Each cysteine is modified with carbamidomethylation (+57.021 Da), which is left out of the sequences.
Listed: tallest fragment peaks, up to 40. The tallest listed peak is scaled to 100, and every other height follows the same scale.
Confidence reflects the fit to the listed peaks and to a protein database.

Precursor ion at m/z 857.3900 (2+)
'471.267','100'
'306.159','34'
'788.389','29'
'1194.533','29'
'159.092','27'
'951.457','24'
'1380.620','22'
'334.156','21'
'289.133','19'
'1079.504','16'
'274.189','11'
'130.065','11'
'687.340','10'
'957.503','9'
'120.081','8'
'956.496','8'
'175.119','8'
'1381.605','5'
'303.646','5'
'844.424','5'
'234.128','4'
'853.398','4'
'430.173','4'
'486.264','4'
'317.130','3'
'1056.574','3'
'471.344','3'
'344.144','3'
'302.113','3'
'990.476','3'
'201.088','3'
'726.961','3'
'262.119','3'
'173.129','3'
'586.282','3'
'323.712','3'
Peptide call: WFWDQYTTDPAQR
Match confidence: almost certain, 99%
PTMs: none
Precursor mass error: +4.2 ppm
Share of listed intensity explained: 74%
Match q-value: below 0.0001
Protein: Lipase (RAM_01600, A0A9R0NQM0)
Organism: Amycolatopsis mediterranei
Annotated peaks: [(120.081, "imm(F)"), (159.092, "imm(W)"), (175.119, "y1+"), (302.113, "int. WD"), (306.159, "a2+"), (334.156, "b2+"), (430.173, "int. WDQ"), (471.267, "y4+"), (687.340, "y6+"), (788.389, "y7+"), (951.457, "y8+"), (1079.504, "y9+"), (1194.533, "y10+"), (1380.620, "y11+")]

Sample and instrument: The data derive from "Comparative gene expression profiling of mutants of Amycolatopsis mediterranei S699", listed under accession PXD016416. The sample is from Amycolatopsis mediterranei S699. Digestion protease: trypsin. Spectrometer: Q Exactive.